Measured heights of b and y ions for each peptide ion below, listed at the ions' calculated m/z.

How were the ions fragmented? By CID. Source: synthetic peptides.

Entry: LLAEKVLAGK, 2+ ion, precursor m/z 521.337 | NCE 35
1) 815.4985;999 (y8)
2) 408.2529;879 (y8²⁺)
3) 464.7949;619 (y9²⁺)
4) 227.1754;250 (b2)
5) 615.4188;230 (y6)
6) 744.4614;230 (y7)
7) 487.3239;170 (y5)
8) 275.1714;100 (y3)
9) 388.2554;100 (y4)
10) 838.5397;90 (b8)
11) 767.5026;80 (b7)
12) 654.4185;60 (b6)
13) 204.1343;50 (y2)
14) 298.2125;50 (b3)
15) 427.2551;50 (b4)
16) 895.5612;40 (b9)
17) 928.5826;40 (y9)
18) 308.2130;20 (y6²⁺)
19) 372.7343;20 (y7²⁺)
20) 555.3501;20 (b5)

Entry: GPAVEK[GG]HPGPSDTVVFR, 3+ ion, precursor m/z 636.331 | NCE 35
1) 537.7825;999 (y10²⁺)
2) 841.4365;679 (y14²⁺)
3) 791.9023;659 (y13²⁺)
4) 833.4265;450 (b7)
5) 876.9550;420 (y15²⁺)
6) 727.3810;330 (y12²⁺)
7) 606.3120;180 (y11²⁺)
8) 621.3719;160 (y5)
9) 460.7455;150 (y8²⁺)
10) 920.4836;100 (y8)
11) 1074.5579;100 (y10)
12) 226.1186;80 (b3)
13) 454.2296;80 (b5)
14) 696.3675;80 (b6)
15) 586.2964;70 (b11²⁺)
16) 494.2540;60 (b9²⁺)
17) 823.4308;60 (y7)
18) 977.5051;60 (y9)
19) 421.2558;50 (y3)
20) 736.3988;40 (y6)
21) 325.1870;30 (b4)
22) 417.2169;30 (b7²⁺)
23) 489.2562;30 (y9²⁺)
24) 520.3242;30 (y4)
25) 694.3337;30 (b13²⁺)
26) 793.4021;30 (b15²⁺)
27) 322.1874;20 (y2)
28) 542.7803;20 (b10²⁺)
29) 743.8679;20 (b14²⁺)
30) 987.5007;20 (b9)
31) 412.2191;10 (y7²⁺)
32) 465.7432;10 (b8²⁺)
33) 866.9363;10 (b16²⁺)
34) 1211.6167;10 (y11)

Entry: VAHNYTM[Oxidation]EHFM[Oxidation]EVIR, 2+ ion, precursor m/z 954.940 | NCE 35
1) 869.8875;999 (y13²⁺)
2) 810.4178;250 (y6)
3) 585.2780;238 (b5)
4) 947.4767;238 (y7)
5) 905.4060;214 (y14²⁺)
6) 1324.6024;202 (y10)
7) 801.3580;190 (y12²⁺)
8) 1487.6658;190 (y11)
9) 663.3494;178 (y5)
10) 1099.4625;166 (b9)
11) 1734.7615;166 (b14)
12) 1076.5193;155 (y8)
13) 1601.7086;131 (y12)
14) 833.3610;119 (b7)
15) 1246.5310;119 (b10)
16) 422.2146;107 (b4)
17) 686.3256;107 (b6)
18) 1223.5547;107 (y9)
19) 761.8081;95 (b12²⁺)
20) 387.2714;83 (y3)
21) 516.3140;83 (y4)
22) 811.3423;71 (b13²⁺)
23) 308.1717;59 (b3)
24) 867.8843;59 (b14²⁺)
25) 1522.6090;48 (b12)
26) 1621.6774;48 (b13)
27) 662.8049;36 (y10²⁺)
28) 744.3365;36 (y11²⁺)
29) 962.4036;36 (b8)
30) 1393.5664;36 (b11)
31) 474.2420;24 (y7²⁺)
32) 697.2868;24 (b11²⁺)
33) 481.7055;12 (b8²⁺)

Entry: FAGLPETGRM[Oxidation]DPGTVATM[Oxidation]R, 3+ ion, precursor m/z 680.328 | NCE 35
1) 825.8823;999 (y15²⁺)
2) 910.9351;130 (y17²⁺)
3) 276.1343;60 (b3)
4) 389.2183;50 (b4)
5) 848.4294;50 (y8)
6) 596.2768;30 (b11²⁺)
7) 662.3109;30 (y12²⁺)
8) 219.1128;20 (b2)
9) 424.7184;20 (y8²⁺)
10) 712.8347;20 (y13²⁺)
11) 494.2391;10 (y4)
12) 593.3076;10 (y5)
13) 773.3828;10 (b8)
14) 882.4244;10 (y16²⁺)

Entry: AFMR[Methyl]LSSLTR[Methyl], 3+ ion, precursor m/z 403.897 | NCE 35
1) 496.2895;999 (y8²⁺)
2) 360.6967;250 (b6²⁺)
3) 219.1128;190 (b2)
4) 490.2984;190 (y4)
5) 430.7693;150 (y7²⁺)
6) 569.8237;130 (y9²⁺)
7) 317.1807;100 (b5²⁺)
8) 290.1823;80 (y2)
9) 189.1346;50 (y1)
10) 245.6528;40 (y4²⁺)
11) 577.3304;40 (y5)
12) 289.1689;30 (y5²⁺)
13) 460.7548;30 (b8²⁺)
14) 520.2701;20 (b4)
15) 633.3541;20 (b5)
16) 720.3862;20 (b6)
17) 260.6387;10 (b4²⁺)
18) 345.7109;10 (y6²⁺)
19) 511.2786;10 (b9²⁺)

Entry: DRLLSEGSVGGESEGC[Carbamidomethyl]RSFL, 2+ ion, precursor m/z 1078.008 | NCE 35
1) 1020.4944;999 (y19²⁺)
2) 955.4302;120 (y8)
3) 1441.6376;120 (y14)
4) 739.3556;110 (y6)
5) 1200.5854;90 (b12)
6) 1416.6602;80 (b14)
7) 1012.4605;70 (b19²⁺)
8) 714.3781;60 (b6)
9) 895.4103;50 (b17²⁺)
10) 1198.5157;50 (y11)
11) 938.9263;30 (b18²⁺)
12) 957.5000;30 (b9)
13) 1014.5214;20 (b10)
14) 1297.5841;20 (y12)
15) 1657.7123;20 (y16)
16) 599.7615;10 (y11²⁺)
17) 858.4316;10 (b8)
18) 1141.4943;10 (y10)
19) 1384.6162;10 (y13)
20) 1570.6802;10 (y15)
21) 1883.8804;10 (y18)

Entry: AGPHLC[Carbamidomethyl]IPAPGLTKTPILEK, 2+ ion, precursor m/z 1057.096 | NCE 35
1) 1364.8148;999 (y13)
2) 749.3763;679 (b7)
3) 1477.8988;619 (y14)
4) 917.4662;320 (b9)
5) 1196.7249;230 (y11)
6) 636.2922;180 (b6)
7) 984.0428;180 (b19²⁺)
8) 599.3763;160 (y5)
9) 1637.9294;130 (y15)
10) 476.2616;120 (b5)
11) 700.4240;80 (y6)
12) 1267.7620;80 (y12)
13) 919.5215;70 (b18²⁺)
14) 1184.6245;70 (b12)
15) 739.4531;60 (y14²⁺)
16) 1021.5770;60 (y19²⁺)
17) 876.0104;50 (y16²⁺)
18) 929.5666;50 (y8)
19) 363.1775;40 (b4)
20) 828.5189;40 (y7)
21) 862.9794;40 (b17²⁺)
22) 944.5399;40 (y17²⁺)
23) 1014.5189;40 (b10)
24) 1071.5404;40 (b11)
25) 1285.6721;40 (b13)
26) 389.2395;30 (y3)
27) 550.3397;30 (y10²⁺)
28) 682.9110;30 (y13²⁺)
29) 846.4291;30 (b8)
30) 1413.7671;30 (b14)
31) 1751.0135;30 (y16)
32) 502.3235;20 (y4)
33) 592.8159;20 (b12²⁺)
34) 757.9110;20 (b15²⁺)
35) 1099.6721;20 (y10)
36) 1514.8148;20 (b15)
37) 1611.8676;20 (b16)
38) 598.8661;10 (y11²⁺)
39) 707.3872;10 (b14²⁺)
40) 819.4684;10 (y15²⁺)
41) 1042.6506;10 (y9)
42) 1724.9517;10 (b17)

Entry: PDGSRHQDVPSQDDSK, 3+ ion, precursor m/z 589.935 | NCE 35
1) 496.7309;999 (b9²⁺)
2) 767.8295;979 (b14²⁺)
3) 776.3421;959 (y7)
4) 447.1967;629 (b8²⁺)
5) 778.3591;549 (b7)
6) 835.8719;320 (y15²⁺)
7) 992.4544;220 (b9)
8) 234.1448;210 (y2)
9) 388.6747;190 (y7²⁺)
10) 438.2089;160 (y8²⁺)
11) 875.4105;150 (y8)
12) 710.3160;140 (b13²⁺)
13) 389.6832;110 (b7²⁺)
14) 650.3005;80 (b6)
15) 811.3455;80 (b15²⁺)
16) 679.2893;70 (y6)
17) 990.4374;60 (y9)
18) 213.0870;50 (b2)
19) 349.1718;50 (y3)
20) 545.2573;50 (b10²⁺)
21) 893.3860;50 (b8)
22) 513.2416;40 (b5)
23) 749.8477;40 (y13²⁺)
24) 628.2811;30 (y11²⁺)
25) 325.6539;20 (b6²⁺)
26) 559.7516;20 (y10²⁺)
27) 652.8026;20 (b12²⁺)
28) 464.1987;10 (y4)
29) 706.3317;10 (y12²⁺)

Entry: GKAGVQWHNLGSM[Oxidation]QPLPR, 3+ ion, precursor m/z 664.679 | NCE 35
1) 903.9570;999 (y16²⁺)
2) 868.4385;330 (y15²⁺)
3) 901.4560;280 (y8)
4) 482.3085;210 (y4)
5) 489.7488;160 (b9²⁺)
6) 546.2909;160 (b10²⁺)
7) 755.8646;160 (b14²⁺)
8) 633.3246;110 (y11²⁺)
9) 860.9330;100 (b16²⁺)
10) 790.3936;90 (y13²⁺)
11) 574.8016;80 (b11²⁺)
12) 610.3671;80 (y5)
13) 726.3643;80 (y12²⁺)
14) 864.4475;80 (b8)
15) 757.4025;70 (y6)
16) 839.9277;70 (y14²⁺)
17) 844.4346;70 (y7)
18) 1014.5401;70 (y9)
19) 727.3886;60 (b7)
20) 1128.5830;60 (y10)
21) 272.1717;50 (y2)
22) 413.2507;50 (b5)
23) 618.3176;50 (b12²⁺)
24) 691.8353;50 (b13²⁺)
25) 432.7274;40 (b8²⁺)
26) 507.7737;30 (y9²⁺)
27) 541.3093;30 (b6)
28) 257.1608;20 (b3)
29) 385.2558;20 (y3)
30) 451.2317;20 (y8²⁺)
31) 564.7952;20 (y10²⁺)
32) 909.4594;20 (b17²⁺)
33) 1265.6420;20 (y11)
34) 379.2049;10 (y6²⁺)
35) 422.7209;10 (y7²⁺)

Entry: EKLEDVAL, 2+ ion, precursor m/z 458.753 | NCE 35
1) 785.4039;999 (b7)
2) 203.1390;976 (y2)
3) 393.2056;568 (b7²⁺)
4) 417.2344;409 (y4)
5) 714.3668;409 (b6)
6) 132.1019;272 (y1)
7) 500.2715;204 (b4)
8) 394.2316;182 (y7²⁺)
9) 659.3610;159 (y6)
10) 302.2074;136 (y3)
11) 371.2289;68 (b3)
12) 546.2770;68 (y5)
13) 615.2985;68 (b5)
14) 357.6871;45 (b6²⁺)
15) 787.4560;45 (y7)

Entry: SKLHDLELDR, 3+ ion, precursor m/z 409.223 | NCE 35
1) 403.2299;999 (y3)
2) 505.7669;739 (y8²⁺)
3) 532.2725;440 (y4)
4) 291.1557;420 (b5²⁺)
5) 347.6978;350 (b6²⁺)
6) 645.3566;200 (y5)
7) 581.3042;160 (b5)
8) 526.2745;150 (b9²⁺)
9) 323.1819;140 (y5²⁺)
10) 175.1190;130 (y1)
11) 449.2249;120 (y7²⁺)
12) 760.3835;120 (y6)
13) 466.2773;100 (b4)
14) 290.1459;90 (y2)
15) 380.6954;90 (y6²⁺)
16) 233.6423;70 (b4²⁺)
17) 468.7611;70 (b8²⁺)
18) 216.1343;60 (b2)
19) 569.8144;40 (y9²⁺)
20) 202.1186;30 (y3²⁺)
21) 329.2183;30 (b3)
22) 694.3882;20 (b6)
23) 823.4308;20 (b7)